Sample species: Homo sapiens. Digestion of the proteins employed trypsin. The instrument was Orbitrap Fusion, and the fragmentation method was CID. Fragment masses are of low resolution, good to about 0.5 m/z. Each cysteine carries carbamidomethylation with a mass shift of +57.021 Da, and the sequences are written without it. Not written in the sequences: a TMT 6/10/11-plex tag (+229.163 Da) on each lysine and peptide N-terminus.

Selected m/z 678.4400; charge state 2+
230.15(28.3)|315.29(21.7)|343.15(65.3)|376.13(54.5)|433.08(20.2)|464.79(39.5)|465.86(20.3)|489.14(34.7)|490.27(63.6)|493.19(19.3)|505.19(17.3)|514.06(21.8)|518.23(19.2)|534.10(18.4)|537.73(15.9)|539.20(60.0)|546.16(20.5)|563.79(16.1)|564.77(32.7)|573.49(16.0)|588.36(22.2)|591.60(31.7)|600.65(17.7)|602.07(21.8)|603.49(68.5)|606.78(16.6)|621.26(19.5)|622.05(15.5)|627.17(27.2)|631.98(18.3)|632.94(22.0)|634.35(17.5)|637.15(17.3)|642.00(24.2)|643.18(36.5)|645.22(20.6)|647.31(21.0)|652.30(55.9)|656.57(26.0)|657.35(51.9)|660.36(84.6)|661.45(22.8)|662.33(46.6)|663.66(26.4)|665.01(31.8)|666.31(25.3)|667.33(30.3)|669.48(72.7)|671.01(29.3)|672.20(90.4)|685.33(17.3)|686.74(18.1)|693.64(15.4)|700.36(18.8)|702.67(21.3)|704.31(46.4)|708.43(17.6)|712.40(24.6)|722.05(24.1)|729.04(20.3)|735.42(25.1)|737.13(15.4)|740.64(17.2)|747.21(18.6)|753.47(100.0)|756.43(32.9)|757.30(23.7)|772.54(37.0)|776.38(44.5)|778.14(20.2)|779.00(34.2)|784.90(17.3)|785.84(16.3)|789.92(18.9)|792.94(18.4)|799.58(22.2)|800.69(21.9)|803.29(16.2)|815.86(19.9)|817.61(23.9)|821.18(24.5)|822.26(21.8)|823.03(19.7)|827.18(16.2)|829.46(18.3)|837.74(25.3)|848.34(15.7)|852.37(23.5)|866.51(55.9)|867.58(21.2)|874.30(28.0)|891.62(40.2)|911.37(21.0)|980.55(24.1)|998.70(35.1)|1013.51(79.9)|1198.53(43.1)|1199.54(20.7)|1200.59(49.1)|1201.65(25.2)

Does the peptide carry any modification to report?
The answer is no.

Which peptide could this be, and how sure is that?
LFITIYK [0.99]

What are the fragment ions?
{"343.15": "b1", "376.13": "y1", "490.27": "b2", "539.20": "y2", "634.35": "y3-H2O", "652.30": "y3", "669.48": "prec-H2O^2", "704.31": "b4", "753.47": "y4", "866.51": "y5", "867.58": "y5 iso1", "980.55": "b6", "1013.51": "y6"}

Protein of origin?
Zinc finger FYVE domain-containing protein 16 (ZFYVE16, Q7Z3T8), residues 1117 to 1123.

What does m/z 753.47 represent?
Ion: y4. m/z: 753.47. Corresponds to the last 4 residues (TIYK), charge 1+.

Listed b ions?
b1, b2, b4 and b6.

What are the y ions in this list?
y1, y2, y3, y4, y5 and y6.